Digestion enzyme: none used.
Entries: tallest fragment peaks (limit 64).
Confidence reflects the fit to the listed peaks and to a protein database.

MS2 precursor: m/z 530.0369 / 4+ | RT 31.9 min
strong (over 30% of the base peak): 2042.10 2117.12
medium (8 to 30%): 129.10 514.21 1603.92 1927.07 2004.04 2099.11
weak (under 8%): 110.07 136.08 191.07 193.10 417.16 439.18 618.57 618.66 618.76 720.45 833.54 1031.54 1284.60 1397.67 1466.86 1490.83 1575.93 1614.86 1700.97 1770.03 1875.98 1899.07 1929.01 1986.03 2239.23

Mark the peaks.
m/z 110.07: H immonium
m/z 136.08: Y immonium
m/z 191.07: y2
m/z 417.16: y4
m/z 439.18: PPED internal
m/z 514.21: y5
m/z 720.45: b6
m/z 833.54: b7
m/z 1284.60: y11
m/z 1397.67: y12
m/z 1466.86: b12
m/z 1575.93: a13
m/z 1603.92: b13
m/z 1700.97: b14
m/z 1875.98: y16
m/z 1899.07: a16
m/z 1927.07: b16
m/z 1986.03: y17-H2O
m/z 2004.04: y17
m/z 2042.10: b17
m/z 2117.12: precursor

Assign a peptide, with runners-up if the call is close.
IQRPPKIQVYSRHPPEDG, confident, 99%